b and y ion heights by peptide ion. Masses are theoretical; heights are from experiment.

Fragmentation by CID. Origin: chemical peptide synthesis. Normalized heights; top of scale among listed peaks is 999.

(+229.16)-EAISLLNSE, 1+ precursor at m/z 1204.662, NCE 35
359.213,80 [b1]
430.250,220 [b2]
543.334,420 [b3]
630.366,460 [b4]
743.450,649 [b5]
846.457,10 [y8]
856.534,999 [b6]
970.577,739 [b7]
1057.609,430 [b8]

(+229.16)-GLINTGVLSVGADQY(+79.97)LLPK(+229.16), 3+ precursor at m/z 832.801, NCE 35
376.276,120 [y1]
400.276,10 [b2]
473.328,999 [y2]
513.360,30 [b3]
535.796,20 [y6++]
586.413,100 [y3]
593.310,30 [y7++]
627.403,30 [b4]
628.828,20 [y8++]
657.339,30 [y9++]
699.497,120 [y4]
706.873,30 [y10++]
728.450,70 [b5]
750.389,50 [y11++]
785.472,60 [b6]
806.931,120 [y12++]
884.540,90 [b7]
935.500,10 [y15++]
942.526,50 [y5]
997.624,150 [b8]
1049.063,10 [y17++]
1070.585,10 [y6]
1084.656,50 [b9]
1105.605,10 [y18++]
1183.725,160 [b10]
1185.612,40 [y7]
1240.746,10 [b11]
1311.783,30 [b12]
1313.670,20 [y9]
1426.810,10 [b13]

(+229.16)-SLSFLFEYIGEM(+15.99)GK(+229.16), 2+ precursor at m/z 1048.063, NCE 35
317.202,70 [b1]
376.276,170 [y1]
430.286,200 [b2]
433.297,220 [y2]
517.318,370 [b3]
521.776,10 [y7++]
580.333,120 [y3]
586.297,10 [y8++]
659.831,20 [y9++]
664.387,529 [b4]
709.375,70 [y4]
716.373,20 [y10++]
766.397,629 [y5]
777.471,999 [b5]
789.907,40 [y11++]
833.423,30 [y12++]
879.481,340 [y6]
889.965,70 [y13++]
924.539,669 [b6]
1053.582,549 [b7]
1171.587,330 [y8]
1216.645,749 [b8]
1318.655,500 [y9]
1329.729,799 [b9]
1386.751,170 [b10]
1431.739,210 [y10]
1515.793,350 [b11]
1578.807,100 [y11]
1662.829,30 [b12]
1665.840,120 [y12]
1719.850,40 [b13]
1778.924,30 [y13]

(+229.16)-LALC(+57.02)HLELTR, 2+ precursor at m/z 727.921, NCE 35
276.167,60 [y2]
316.192,10 [y5++]
343.254,400 [b1]
389.251,300 [y3]
412.736,210 [b5++]
414.291,380 [b2]
464.737,40 [y7++]
469.278,150 [b6++]
518.293,160 [y4]
521.279,40 [y8++]
527.375,310 [b3]
533.799,679 [b7++]
556.798,90 [y9++]
590.341,290 [b8++]
631.377,360 [y5]
640.865,70 [b9++]
687.406,410 [b4]
768.436,250 [y6]
824.465,250 [b5]
928.467,370 [y7]
937.549,220 [b6]
1041.551,519 [y8]
1066.592,470 [b7]
1112.588,999 [y9]
1179.676,100 [b8]
1280.723,140 [b9]